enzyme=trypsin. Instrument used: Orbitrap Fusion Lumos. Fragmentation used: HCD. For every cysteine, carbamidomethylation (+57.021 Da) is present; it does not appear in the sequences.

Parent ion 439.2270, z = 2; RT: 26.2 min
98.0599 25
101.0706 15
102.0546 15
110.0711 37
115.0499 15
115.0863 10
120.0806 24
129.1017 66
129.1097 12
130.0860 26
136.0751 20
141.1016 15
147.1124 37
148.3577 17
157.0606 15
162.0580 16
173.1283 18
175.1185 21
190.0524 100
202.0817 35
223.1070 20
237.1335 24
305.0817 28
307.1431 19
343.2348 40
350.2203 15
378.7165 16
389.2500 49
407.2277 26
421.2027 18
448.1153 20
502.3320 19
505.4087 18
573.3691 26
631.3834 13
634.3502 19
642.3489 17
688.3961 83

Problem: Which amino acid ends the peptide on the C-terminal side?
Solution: Arginine (R).

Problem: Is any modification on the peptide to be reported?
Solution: Yes. Reportable: acetylation on the N-terminus and oxidation on M1.

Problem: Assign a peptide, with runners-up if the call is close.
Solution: (ac)-M(ox)EGLLTR
Probability correct: 95%

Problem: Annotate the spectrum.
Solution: 102.0546 -> immonium E; 162.0580 -> a1; 175.1185 -> y1; 190.0524 -> b1; 389.2500 -> y3; 407.2277 -> precursor-CH4SO^2+; 502.3320 -> y4; 688.3961 -> y6

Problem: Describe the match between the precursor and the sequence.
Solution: The calculated value is m/z 439.2260, and the resulting error is +2.2 ppm.

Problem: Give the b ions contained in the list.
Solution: b1.